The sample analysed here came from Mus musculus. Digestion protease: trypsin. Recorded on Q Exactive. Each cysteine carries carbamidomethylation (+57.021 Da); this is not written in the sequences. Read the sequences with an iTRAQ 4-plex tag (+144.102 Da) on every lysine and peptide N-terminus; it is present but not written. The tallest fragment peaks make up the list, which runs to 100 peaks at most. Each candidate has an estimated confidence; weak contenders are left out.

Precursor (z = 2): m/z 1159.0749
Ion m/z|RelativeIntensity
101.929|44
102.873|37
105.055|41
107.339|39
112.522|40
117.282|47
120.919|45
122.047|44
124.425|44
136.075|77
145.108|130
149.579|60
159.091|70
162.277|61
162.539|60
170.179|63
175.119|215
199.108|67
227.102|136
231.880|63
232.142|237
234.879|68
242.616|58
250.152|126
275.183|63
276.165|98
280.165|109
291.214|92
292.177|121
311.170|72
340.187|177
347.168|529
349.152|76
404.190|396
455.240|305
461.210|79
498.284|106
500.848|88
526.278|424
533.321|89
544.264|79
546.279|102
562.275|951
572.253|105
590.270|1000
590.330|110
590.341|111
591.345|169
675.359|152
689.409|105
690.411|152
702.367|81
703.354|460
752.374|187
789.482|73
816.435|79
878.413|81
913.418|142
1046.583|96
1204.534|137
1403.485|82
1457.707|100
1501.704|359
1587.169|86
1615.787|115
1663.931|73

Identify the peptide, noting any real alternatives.
SN(+0.98)GWILPTVYQGMYNATTR 0.99

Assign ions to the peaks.
Y immonium at 136.08, whole tag at 145.11, W immonium at 159.09, y1 at 175.12, b1 at 232.14, y2 at 276.17, b2 at 347.17, int(YQG) at 349.15, b3 at 404.19, a4 at 562.28, b4-H2O at 572.25, b4 at 590.27, a5 at 675.36, b5 at 703.35, b6 at 816.44, y8 at 913.42, y10 at 1204.53, y13 at 1501.70